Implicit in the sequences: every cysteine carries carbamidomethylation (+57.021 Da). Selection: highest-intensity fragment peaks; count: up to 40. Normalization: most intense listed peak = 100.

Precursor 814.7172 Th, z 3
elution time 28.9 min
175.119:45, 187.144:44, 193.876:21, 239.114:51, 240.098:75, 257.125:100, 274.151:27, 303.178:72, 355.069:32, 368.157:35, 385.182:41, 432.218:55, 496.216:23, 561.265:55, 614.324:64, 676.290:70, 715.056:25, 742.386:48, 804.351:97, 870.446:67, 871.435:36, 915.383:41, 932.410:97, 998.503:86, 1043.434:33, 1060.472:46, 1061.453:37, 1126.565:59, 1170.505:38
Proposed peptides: {"LTGRGEQQQQQQQQQDEEQR": "99%"}
Chemical formula: C95H156N36O40
Precursor mass error: +0.7 ppm
Matched intensity: 74%
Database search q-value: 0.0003
Protein match: Large ribosomal subunit protein bL21m (CHLRE_09g388550v5, A0A2K3DDN8)
Residues: 347-366
Order taken from the database: L1-E6
Fragment assignments:
175.119:45 y1, 187.144:44 a2, 193.876:21 ?, 239.114:51 ?, 240.098:75 ?, 257.125:100 int QQ, 274.151:27 ?, 303.178:72 y2, 355.069:32 ?, 368.157:35 ?, 385.182:41 int QQQ, 432.218:55 y3, 496.216:23 ?, 561.265:55 y4, 614.324:64 b6, 676.290:70 y5, 715.056:25 ?, 742.386:48 b7, 804.351:97 y6, 870.446:67 b8, 871.435:36 ?, 915.383:41 y7-NH3, 932.410:97 y7, 998.503:86 b9, 1043.434:33 y8-NH3, 1060.472:46 y8, 1061.453:37 ?, 1126.565:59 b10, 1170.505:38 ?

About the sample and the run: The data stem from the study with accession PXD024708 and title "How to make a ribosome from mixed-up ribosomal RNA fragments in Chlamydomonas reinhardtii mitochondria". Sample organism: Chlamydomonas reinhardtii. The study characterises the mitochondrial ribosome of the green alga Chlamydomonas reinhardtii by biochemistry, cryo-EM, cryo-ET and amiRNA knockdowns. Mitoribosomes were isolated from purified mitochondria by sucrose density gradients, and gradient fractions were analysed by nanoLC-MS/MS to identify their protein composition. Only one run is deposited here. Peptides were generated by digestion with trypsin. Run on Q Exactive.